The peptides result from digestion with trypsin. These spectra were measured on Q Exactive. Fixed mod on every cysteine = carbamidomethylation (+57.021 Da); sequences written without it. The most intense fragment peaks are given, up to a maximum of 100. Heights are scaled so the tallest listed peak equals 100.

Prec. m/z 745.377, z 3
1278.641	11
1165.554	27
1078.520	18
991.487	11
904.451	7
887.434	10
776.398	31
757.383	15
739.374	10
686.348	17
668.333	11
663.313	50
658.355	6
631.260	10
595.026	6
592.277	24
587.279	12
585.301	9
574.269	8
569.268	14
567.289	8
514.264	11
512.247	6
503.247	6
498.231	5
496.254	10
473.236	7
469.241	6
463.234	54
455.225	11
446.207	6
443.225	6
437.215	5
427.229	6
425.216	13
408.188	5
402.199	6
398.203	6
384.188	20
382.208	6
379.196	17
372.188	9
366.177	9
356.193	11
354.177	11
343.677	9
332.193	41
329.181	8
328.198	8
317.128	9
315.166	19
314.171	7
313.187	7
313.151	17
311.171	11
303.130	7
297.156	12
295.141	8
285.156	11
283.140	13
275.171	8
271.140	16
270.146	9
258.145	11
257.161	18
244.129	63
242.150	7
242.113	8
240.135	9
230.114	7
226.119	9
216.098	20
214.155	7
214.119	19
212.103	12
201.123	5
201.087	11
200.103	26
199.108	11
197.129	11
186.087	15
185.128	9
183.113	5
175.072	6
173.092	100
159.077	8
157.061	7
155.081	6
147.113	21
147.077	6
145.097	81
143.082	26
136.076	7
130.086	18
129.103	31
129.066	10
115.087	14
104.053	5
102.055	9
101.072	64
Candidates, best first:
* TAAASAGGVAAQLSSSQLAEMGQK	99%
Modifications: none; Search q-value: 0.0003; Precursor neutral mass: 2233.109 Da; Order not shown by the fragments: T1-A2, A11-Q12
Peak labels: 173.09 = b_2, 145.10 = a_2, 101.07 = imm Q, 244.13 = b_3, 463.23 = y_4, 663.31 = y_6, 332.19 = y_3, 776.40 = y_7, 129.10 = y_1-H2O, 1165.55 = y_11, 200.10 = int(AQ), 143.08 = int(AA), 592.28 = y_5, 147.11 = y_1, 216.10 = int(SQ), 384.19 = b_5-H2O, 214.12 = int(AAA), 315.17 = b_4, 1078.52 = y_10, 130.09 = y_1-NH3, 257.16 = y_2-H2O, 686.35 = b_9, 271.14 = int(AAQ), 757.38 = b_10, 186.09 = int(GQ), 569.27 = b_8-H2O, 115.09 = int(AA-CO), 212.10 = int(AAS-H2O), 587.28 = b_8, 297.16 = b_4-H2O, 258.15 = y_2-NH3, 1278.64 = y_12, 201.09 = int(AE), 311.17 = int(QLS-H2O), 285.16 = int(AGGV), 668.33 = b_9-H2O, 991.49 = y_9, 455.23 = b_6-H2O, 739.37 = y_14++, 129.07 = int(AG), 887.43 = y_8-NH3, 226.12 = b_3-H2O, 102.06 = imm E, 185.13 = int(LA), 317.13 = int(MGQ), 159.08 = int(AS), 275.17 = y_2, 329.18 = int(QLS), 574.27 = y_5-H2O, 313.19 = int(AQL), 157.06 = int(SS-H2O), 214.16 = int(QL-CO), 303.13 = int(SSQ), 230.11 = int(AAS), 473.24 = b_6, 242.15 = int(QL), 314.17 = int(LAE), 904.45 = y_8, 147.08 = int(SS-CO), 175.07 = int(SS), 155.08 = b_2-H2O, 402.20 = b_5, 446.21 = y_4-NH3, 512.25 = b_7-H2O, 658.36 = a_9, 201.12 = int(LS), 183.11 = int(LS-H2O), 104.05 = imm M